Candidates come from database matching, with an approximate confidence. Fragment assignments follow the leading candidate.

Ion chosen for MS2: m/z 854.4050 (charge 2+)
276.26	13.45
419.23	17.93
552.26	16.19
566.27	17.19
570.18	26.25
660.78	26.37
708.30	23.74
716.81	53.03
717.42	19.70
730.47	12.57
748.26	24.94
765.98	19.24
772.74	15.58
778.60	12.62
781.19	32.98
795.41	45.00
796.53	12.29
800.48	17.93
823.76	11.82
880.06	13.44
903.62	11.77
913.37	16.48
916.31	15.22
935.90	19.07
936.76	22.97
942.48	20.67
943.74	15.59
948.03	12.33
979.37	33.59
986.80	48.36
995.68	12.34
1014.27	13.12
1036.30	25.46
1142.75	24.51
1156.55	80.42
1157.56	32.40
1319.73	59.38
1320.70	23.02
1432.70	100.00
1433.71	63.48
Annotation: 276.26 -> y2, 552.26 -> y4, 708.30 -> y5, 795.41 -> y6, 942.48 -> y7, 1142.75 -> y9, 419.23 -> b3, 566.27 -> b4, 913.37 -> b7, 1156.55 -> b9, 1319.73 -> b10, 1432.70 -> b11, 716.81 -> b11^2, 781.19 -> b12^2, 748.26 -> b6-H2O, 796.53 -> y6 iso1, 1157.56 -> b9 iso1, 1320.70 -> b10 iso1, 1433.71 -> b11 iso1
Candidate sequences:
1. [+42.0106]-DNFFSLFSRYLQE - 0.85
Modifications: acetylation on the N-terminus
Calculated mass: 1706.7940 Da
Bond coverage: 9 of 12
Taxon: Schizosaccharomyces pombe
Observed mass: 1706.795 Da

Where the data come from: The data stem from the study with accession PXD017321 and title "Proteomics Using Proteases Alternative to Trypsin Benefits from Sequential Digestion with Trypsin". The sample was obtained from Schizosaccharomyces pombe OY26. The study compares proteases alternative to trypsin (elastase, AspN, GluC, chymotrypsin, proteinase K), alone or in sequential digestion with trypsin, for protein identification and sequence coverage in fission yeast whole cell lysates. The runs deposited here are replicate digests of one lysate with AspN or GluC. Conditions of this sample: strain: oy26; material: whole cell lysate; extract: in-gel digest with AspN. Proteolysis: Asp-N. Data were collected with CID fragmentation on LTQ Orbitrap Elite. Low-resolution MS/MS; allow 0.5 m/z on fragment masses.